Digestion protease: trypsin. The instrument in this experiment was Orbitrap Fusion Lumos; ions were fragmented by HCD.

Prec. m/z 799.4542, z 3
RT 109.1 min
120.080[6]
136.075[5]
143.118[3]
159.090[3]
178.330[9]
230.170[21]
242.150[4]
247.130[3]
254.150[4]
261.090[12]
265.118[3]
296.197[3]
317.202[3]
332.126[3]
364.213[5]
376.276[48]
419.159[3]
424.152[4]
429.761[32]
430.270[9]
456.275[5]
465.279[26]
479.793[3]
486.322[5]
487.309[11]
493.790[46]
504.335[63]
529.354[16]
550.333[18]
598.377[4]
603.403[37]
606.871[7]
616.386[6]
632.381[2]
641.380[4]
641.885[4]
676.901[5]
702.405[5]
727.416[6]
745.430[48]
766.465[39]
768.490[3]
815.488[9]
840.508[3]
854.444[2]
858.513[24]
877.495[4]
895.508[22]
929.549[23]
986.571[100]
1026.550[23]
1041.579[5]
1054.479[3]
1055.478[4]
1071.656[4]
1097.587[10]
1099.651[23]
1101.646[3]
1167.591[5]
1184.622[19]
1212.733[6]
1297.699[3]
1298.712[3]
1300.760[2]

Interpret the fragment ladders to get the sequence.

The uncharged mass of the precursor at m/z 799.4542 (3+) is 2395.341 Da.

Starting from water plus a proton (19.018), the y series reads from the C-terminus:
y1 376.276: +357.258 = K(+229.16)
y2 504.335: +128.059 = Q
y3 603.403: +99.068 = V
y4 766.465: +163.062 = Y
y5 895.508: +129.043 = E
y6 1026.550: +131.042 = M
y7 1097.587: +71.037 = A
y8 1184.622: +87.035 = S
y9 1297.699: +113.077 = L/I
From the last y ion to the intact peptide (MH+): 1098.65 = a gap, left open

In the b series, reading runs from the N-terminus and begins at a proton (1.007):
b1 317.202: +316.195 = S with the terminal +229.16
b3 529.354: +212.152 = a gap that fits L/I + V (order open)
b4 616.386: +87.032 = S
b5 745.430: +129.044 = E
b6 858.513: +113.083 = L/I
b7 929.549: +71.036 = A
b8 986.571: +57.022 = G
b9 1099.651: +113.080 = L/I
b10 1212.733: +113.082 = L/I

These steps get as far as [TMT6plex]-S(212.152 Da)SELAGLLSAMEYVQK[TMT6plex], leaving the gaps open. Leu and Ile weigh the same, so both are written L.

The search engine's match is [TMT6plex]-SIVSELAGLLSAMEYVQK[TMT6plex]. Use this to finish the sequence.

Gap 212.152 -> IV (212.152)
Peptide mass: 2395.344 Da (calculated).

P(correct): 99%
Marked peaks: 986.571 b(8)+ | 504.335 y(2)+ | 745.430 b(5)+ | 376.276 y(1)+ | 766.465 y(4)+ | 603.403 y(3)+ | 858.513 b(6)+ | 929.549 b(7)+ | 1026.550 y(6)+ | 1099.651 b(9)+ | 895.508 y(5)+ | 230.170 whole tag | 1184.622 y(8)+ | 529.354 b(3)+ | 261.090 int ME | 487.309 y(2)-NH3+ | 1097.587 y(7)+ | 616.386 b(4)+ | 1212.733 b(10)+ | 727.416 b(5)-H2O+ | 486.322 y(2)-H2O+ | 136.075 imm Y | 1167.591 y(8)-NH3+ | 242.150 int LAG | 598.377 b(4)-H2O+ | 877.495 y(5)-H2O+ | 1071.656 a(9)+ | 424.152 int MEY | 317.202 b(1)+ | 332.126 int AME | 419.159 int SAME | 1298.712 y(9)+ isotope | 1297.699 y(9)+ | 840.508 b(6)-H2O+